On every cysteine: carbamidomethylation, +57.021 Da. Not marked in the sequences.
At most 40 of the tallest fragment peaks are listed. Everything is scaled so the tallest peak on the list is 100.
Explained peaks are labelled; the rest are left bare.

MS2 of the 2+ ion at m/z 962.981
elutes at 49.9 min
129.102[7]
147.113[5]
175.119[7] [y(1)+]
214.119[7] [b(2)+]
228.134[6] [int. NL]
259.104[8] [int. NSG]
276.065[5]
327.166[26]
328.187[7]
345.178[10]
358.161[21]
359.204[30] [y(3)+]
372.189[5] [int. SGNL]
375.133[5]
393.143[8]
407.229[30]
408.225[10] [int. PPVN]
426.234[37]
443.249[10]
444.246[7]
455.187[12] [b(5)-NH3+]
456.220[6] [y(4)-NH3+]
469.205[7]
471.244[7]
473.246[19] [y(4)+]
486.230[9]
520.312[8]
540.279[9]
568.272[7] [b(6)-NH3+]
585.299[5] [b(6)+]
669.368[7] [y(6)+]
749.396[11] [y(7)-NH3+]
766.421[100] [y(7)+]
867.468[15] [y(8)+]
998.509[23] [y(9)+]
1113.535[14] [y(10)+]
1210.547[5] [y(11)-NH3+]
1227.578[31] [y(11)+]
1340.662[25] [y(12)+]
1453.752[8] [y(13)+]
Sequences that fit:
1) VNSGNLLNDMTPPVNPSR, probability 99%
Modifications: none; Calculated mass: 1923.9473 Da; Share of listed intensity explained: 62%; Protein: Calnexin (CANX, P27824); Protein's organism: Homo sapiens; Observed mass: 1923.947 Da

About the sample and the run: Material from Homo sapiens was analysed. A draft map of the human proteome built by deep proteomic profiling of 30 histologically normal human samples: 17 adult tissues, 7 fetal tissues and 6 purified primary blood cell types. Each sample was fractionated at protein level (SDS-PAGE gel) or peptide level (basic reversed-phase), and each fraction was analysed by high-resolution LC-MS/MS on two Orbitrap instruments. The peptide ions were fragmented by HCD.